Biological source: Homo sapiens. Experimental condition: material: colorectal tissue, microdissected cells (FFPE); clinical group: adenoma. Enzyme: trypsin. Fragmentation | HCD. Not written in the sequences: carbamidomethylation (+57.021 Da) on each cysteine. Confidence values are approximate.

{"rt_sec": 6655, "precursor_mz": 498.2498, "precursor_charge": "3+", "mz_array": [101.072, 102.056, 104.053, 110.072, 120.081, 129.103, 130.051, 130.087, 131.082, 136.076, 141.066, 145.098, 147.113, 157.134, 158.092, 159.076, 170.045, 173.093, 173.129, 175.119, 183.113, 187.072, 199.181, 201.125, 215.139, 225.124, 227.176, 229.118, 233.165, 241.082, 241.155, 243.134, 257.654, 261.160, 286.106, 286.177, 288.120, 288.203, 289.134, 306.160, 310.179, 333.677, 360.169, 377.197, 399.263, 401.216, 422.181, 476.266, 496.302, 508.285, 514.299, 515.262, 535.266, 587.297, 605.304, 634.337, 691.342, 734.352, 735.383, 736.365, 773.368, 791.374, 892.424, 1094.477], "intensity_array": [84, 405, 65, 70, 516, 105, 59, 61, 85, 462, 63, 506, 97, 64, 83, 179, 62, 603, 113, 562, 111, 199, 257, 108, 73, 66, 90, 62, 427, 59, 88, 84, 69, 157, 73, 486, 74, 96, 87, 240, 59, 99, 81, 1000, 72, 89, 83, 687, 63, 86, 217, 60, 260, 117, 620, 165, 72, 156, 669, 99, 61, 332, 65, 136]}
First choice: TALIN(deam)STGEEVAMR [very high, 99%]
Modified residues: deamidation on N5
Chemical formula: C61H105N17O24S
Calculated monoisotopic mass: 1491.7239 Da
Error: +2.4 ppm
Intensity explained: 60%
From protein: Prelamin-A/C (LMNA, P02545)
Protein's organism: Homo sapiens
Precursor neutral mass: 1491.728 Da
Identified fragments: 102.056 imm. E; 104.053 imm. M; 131.082 internal TG-CO; 141.066 internal TG-H2O; 145.098 a2; 158.092 y1-NH3; 159.076 internal TG; 173.093 b2; 175.119 y1; 187.072 internal GE; 199.181 internal LI-CO; 201.125 internal IN(deam)-CO; 227.176 internal LI; 229.118 internal IN(deam); 286.177 b3; 288.120 internal TGE; 289.134 y2-NH3; 306.160 y2; 360.169 y3-NH3; 377.197 y3; 399.263 b4; 476.266 y4; 587.297 y5-H2O; 605.304 y5; 734.352 y6; 773.368 y7-H2O; 791.374 y7; 892.424 y8; 1094.477 y10